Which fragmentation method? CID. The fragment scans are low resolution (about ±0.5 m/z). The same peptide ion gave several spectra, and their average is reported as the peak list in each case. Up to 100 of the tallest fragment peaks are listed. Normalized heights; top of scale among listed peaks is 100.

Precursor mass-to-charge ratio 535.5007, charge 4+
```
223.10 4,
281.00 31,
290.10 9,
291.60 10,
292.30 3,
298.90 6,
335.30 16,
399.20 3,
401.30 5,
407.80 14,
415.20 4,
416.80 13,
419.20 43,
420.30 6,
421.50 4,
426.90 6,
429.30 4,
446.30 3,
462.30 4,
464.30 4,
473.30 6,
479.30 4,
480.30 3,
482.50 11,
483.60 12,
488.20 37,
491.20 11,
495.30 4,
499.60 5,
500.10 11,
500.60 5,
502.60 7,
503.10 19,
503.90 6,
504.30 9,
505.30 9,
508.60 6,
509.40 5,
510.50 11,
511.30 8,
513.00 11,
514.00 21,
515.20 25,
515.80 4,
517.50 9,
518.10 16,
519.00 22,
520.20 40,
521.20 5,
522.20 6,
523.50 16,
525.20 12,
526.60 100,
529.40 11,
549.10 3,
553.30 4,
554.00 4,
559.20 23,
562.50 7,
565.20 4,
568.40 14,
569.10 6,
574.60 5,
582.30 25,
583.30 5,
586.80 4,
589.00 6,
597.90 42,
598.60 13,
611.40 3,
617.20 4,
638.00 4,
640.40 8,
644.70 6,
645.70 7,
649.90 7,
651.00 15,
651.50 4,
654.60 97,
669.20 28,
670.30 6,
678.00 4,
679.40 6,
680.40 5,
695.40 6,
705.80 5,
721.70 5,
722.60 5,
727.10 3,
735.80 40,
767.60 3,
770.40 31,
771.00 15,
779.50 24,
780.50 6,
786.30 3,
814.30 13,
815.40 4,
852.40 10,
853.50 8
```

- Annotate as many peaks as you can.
  y2 290.10
y3 419.20
y4 582.30
y4^2+ 291.60
y5 669.20
y5^2+ 335.30
y6^2+ 416.80
b7 786.30
b9^2+ 513.00
b11^2+ 597.90
b12^2+ 654.60
b13^2+ 735.80
b13^3+ 491.20
b14^2+ 779.50
b14^3+ 520.20
y6-H2O 814.30
b14-H2O^2+ 770.40
y3 isotope 420.30
y4 isotope 583.30
y5 isotope 670.30

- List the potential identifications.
  TAHELSM[+15.9949]HTVAIYSYEDR
Confidence: 99%

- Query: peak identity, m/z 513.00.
  The m/z 513.00 peak is b9^2+, meaning the first 9 residues (TAHELSMHT), charge 2+.

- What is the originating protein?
  Pyruvate carboxylase (pyr1, Q9UUE1), residues 51 to 68.

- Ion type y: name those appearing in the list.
  y2, y3, y4, y5 and y6.